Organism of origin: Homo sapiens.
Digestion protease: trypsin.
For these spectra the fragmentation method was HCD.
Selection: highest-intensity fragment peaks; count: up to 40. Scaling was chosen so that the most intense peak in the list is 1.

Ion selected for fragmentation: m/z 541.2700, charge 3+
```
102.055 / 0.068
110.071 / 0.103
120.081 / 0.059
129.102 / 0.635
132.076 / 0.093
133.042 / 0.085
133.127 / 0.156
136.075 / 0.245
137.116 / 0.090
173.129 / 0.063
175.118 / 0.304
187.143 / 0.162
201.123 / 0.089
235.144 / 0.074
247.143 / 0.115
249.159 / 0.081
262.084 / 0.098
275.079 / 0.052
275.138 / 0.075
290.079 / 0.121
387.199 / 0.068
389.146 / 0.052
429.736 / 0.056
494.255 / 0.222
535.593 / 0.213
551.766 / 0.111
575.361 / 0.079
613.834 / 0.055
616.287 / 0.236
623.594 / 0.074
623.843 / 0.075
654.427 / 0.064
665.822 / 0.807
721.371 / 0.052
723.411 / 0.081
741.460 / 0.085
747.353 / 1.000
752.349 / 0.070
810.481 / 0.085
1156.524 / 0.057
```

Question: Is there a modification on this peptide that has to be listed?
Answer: None.

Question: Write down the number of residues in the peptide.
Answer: Residue count: 13.

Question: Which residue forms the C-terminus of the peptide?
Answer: Arginine (R)

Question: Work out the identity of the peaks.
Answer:
- y1 +R, 175.118
- y3 +PD, 387.199
- y7 2+, 429.736
- y8 2+ +E, 494.255
- y9 2+ +D, 551.766
- y10 2+ +E, 616.287
- y11 2+ +V, 665.822
- y12 2+ +Y, 747.353
- b2-NH3, 275.138
- precursor-NH3 3+, 535.593
- E immonium, 102.055
- Y immonium, 136.075

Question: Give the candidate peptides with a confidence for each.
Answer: KYVEDEMARLPDR (prob. 0.99)

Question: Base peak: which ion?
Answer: What appears at m/z 747.353 is y12 2+, namely the last 12 residues (YVEDEMARLPDR), charge 2+.

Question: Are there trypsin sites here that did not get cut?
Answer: 2 missed, following K1 and R9.

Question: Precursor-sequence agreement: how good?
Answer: m/z calculated: 541.2716. Resulting error: -3.0 ppm.